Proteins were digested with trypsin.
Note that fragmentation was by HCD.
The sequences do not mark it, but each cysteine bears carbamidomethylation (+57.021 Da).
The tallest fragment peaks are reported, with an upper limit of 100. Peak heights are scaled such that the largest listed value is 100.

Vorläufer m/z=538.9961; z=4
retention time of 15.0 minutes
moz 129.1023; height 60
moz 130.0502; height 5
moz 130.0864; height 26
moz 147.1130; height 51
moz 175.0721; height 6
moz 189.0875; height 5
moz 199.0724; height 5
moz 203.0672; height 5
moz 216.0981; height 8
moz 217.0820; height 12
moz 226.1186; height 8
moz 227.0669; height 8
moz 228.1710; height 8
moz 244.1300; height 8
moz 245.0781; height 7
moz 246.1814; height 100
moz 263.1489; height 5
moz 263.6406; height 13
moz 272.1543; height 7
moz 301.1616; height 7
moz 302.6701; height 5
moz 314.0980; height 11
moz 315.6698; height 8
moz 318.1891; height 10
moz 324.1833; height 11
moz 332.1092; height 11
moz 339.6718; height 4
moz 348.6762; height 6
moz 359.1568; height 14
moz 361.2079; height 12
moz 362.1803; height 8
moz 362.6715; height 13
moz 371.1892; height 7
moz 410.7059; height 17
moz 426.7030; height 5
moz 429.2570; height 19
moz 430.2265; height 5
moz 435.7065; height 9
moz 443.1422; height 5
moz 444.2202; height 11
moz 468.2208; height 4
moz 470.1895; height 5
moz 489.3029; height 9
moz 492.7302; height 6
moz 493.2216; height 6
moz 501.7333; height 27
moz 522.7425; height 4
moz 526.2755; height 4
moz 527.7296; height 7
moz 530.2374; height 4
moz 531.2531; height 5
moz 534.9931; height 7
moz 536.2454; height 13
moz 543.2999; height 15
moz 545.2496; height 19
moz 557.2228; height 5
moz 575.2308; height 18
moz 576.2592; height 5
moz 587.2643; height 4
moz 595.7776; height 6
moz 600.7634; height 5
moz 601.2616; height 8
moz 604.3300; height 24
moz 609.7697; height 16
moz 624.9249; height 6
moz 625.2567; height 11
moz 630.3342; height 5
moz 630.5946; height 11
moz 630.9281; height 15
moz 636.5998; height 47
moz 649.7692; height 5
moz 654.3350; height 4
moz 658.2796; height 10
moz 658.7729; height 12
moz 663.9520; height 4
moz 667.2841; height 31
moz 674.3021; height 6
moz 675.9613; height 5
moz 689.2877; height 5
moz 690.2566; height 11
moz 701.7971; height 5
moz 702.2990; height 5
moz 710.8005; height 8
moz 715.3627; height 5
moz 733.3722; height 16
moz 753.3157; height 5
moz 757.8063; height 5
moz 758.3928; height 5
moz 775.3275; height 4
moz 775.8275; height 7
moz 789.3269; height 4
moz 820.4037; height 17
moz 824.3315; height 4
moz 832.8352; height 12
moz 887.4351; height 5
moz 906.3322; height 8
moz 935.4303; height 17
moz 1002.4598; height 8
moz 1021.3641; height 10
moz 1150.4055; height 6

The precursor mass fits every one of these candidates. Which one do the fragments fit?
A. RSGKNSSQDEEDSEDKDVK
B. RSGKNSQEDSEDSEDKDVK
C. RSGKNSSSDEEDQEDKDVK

It is B, RSGKNSQEDSEDSEDKDVK.

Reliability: 0.99
Peak assignments: y1 +K (147.1130); y2 +V (246.1814); y3 +D (361.2079); y4 +K (489.3029); y5 +D (604.3300); y5²⁺ (302.6701); y6 +E (733.3722); y7 +S (820.4037); y7²⁺ (410.7059); y8 +D (935.4303); y8²⁺ (468.2208); y10²⁺ +SE (576.2592); b3 +RSG (301.1616); b4 +K (429.2570); b5 +N (543.2999); b5²⁺ (272.1543); b6 +S (630.3342); b6²⁺ (315.6698); b7 +Q (758.3928); b8 +E (887.4351); b8²⁺ (444.2202); b9 +D (1002.4598); b9²⁺ (501.7333); b10²⁺ +S (545.2496); b11²⁺ +E (609.7697); b12²⁺ +D (667.2841); b13²⁺ +S (710.8005); b14²⁺ +E (775.3275); b15²⁺ +D (832.8352); b17³⁺ +KD (636.5998); y1-H2O (129.1023); y1-NH3 (130.0864); y2-H2O (228.1710); y6-H2O (715.3627); y11-NH3²⁺ (625.2567); y12-H2O²⁺ (689.2877); y13-H2O²⁺ (753.3157); b5-NH3 (526.2755); b5-H2O²⁺ (263.1489); b5-NH3²⁺ (263.6406); b7-NH3²⁺ (371.1892); b8-NH3²⁺ (435.7065); b9-H2O²⁺ (492.7302); b9-NH3²⁺ (493.2216); b10-H2O²⁺ (536.2454); b11-H2O²⁺ (600.7634); b11-NH3²⁺ (601.2616); b12-H2O²⁺ (658.2796); b12-NH3²⁺ (658.7729); b13-H2O²⁺ (701.7971); int(DS-CO) (175.0721); int(SE-CO) (189.0875); int(SE-H2O) (199.0724); int(DS) (203.0672); int(SQ) (216.0981); int(SE) (217.0820); int(ED-H2O) (227.0669); int(DK) (244.1300); int(ED) (245.0781); int(EDS-H2O) (314.0980); int(EDS) (332.1092); int(DKD) (359.1568); b13-H2O²⁺ iso1 (702.2990); b14²⁺ iso1 (775.8275)